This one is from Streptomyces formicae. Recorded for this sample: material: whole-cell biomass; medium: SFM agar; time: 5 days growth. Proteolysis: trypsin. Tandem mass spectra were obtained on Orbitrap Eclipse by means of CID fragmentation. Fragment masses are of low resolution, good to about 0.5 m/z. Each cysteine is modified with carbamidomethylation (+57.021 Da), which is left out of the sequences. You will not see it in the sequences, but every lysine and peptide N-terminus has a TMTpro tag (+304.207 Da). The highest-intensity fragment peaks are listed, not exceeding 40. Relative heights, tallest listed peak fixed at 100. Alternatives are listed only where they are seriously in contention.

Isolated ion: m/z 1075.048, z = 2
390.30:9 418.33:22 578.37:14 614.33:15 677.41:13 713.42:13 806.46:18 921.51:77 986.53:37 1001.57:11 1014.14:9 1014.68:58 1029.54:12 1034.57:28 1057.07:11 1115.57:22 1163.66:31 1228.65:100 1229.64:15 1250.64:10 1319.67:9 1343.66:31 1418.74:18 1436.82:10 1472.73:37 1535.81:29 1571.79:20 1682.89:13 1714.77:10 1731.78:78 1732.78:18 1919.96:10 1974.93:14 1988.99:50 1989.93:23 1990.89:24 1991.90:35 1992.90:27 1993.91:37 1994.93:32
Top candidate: ICVEDLESSVVFYER (prob. 99%)
Calculated monoisotopic mass: 2148.0734 Da; Intensity explained: 68%; Bonds covered: 12 of 14; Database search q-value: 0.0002; Taxon: Streptomyces formicae; Neutral mass: 2148.081 Da; Residues whose order the peaks leave open: S9-V10, Y13-E14
Explained peaks: 390.30 -> a1+; 418.33 -> b1+; 578.37 -> b2+; 614.33 -> y4+; 677.41 -> b3+; 713.42 -> y5+; 806.46 -> b4+; 921.51 -> b5+; 986.53 -> y8+; 1034.57 -> b6+; 1115.57 -> y9+; 1163.66 -> b7+; 1228.65 -> y10+; 1229.64 -> y10+ M+1; 1250.64 -> b8+; 1319.67 -> b9-H2O+; 1343.66 -> y11+; 1418.74 -> b10-H2O+; 1436.82 -> b10+; 1472.73 -> y12+; 1535.81 -> b11+; 1571.79 -> y13+; 1682.89 -> b12+; 1714.77 -> y14-NH3+; 1731.78 -> y14+; 1732.78 -> y14+ M+1; 1974.93 -> b14+